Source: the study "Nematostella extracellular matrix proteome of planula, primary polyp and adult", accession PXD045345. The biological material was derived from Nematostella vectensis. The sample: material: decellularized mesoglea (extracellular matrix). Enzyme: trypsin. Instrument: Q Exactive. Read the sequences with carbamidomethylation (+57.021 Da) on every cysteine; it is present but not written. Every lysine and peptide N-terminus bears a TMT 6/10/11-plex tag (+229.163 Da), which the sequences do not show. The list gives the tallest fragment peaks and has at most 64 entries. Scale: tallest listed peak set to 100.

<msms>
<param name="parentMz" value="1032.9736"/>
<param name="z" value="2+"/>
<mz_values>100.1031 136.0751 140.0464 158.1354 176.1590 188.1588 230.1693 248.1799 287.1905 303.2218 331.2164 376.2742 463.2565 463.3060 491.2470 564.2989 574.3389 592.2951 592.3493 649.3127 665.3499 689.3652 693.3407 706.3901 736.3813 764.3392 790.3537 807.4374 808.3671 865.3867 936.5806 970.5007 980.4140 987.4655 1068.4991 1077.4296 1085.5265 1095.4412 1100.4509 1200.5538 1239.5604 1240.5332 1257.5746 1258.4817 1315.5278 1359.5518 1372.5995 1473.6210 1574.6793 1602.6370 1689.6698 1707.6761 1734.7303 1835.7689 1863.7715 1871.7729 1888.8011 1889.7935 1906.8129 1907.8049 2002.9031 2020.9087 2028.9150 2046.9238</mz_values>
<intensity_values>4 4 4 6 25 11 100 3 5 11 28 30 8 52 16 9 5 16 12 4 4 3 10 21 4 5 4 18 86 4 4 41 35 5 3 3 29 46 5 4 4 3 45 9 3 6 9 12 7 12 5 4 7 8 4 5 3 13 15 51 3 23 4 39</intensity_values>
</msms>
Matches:
  TCTTDGDDYTNESK (prob. 0.99)
Molecular formula: C78[13C]8H135N19[15N]2O35S
Explained intensity: 70%
Cleavages seen: 13 of 13
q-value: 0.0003
Observed mass: 2063.933 Da
Residues the ladder does not order: none
Peak annotations: 136.0751: Y immonium, 230.1693: cleaved tag, 303.2218: a1, 331.2164: b1, 376.2742: y1, 463.2565: a2, 463.3060: y2, 491.2470: b2, 564.2989: a3, 574.3389: y3-H2O, 592.2951: b3, 592.3493: y3, 665.3499: a4, 689.3652: y4-NH3, 693.3407: b4, 706.3901: y4, 790.3537: b5-H2O, 807.4374: y5, 808.3671: b5, 865.3867: b6, 970.5007: y6, 980.4140: b7, 1068.4991: y7-NH3, 1077.4296: b8-H2O, 1085.5265: y7, 1095.4412: b8, 1200.5538: y8, 1239.5604: y9-H2O, 1257.5746: y9, 1359.5518: b10, 1372.5995: y10, 1602.6370: b12, 1689.6698: b13, 1734.7303: y13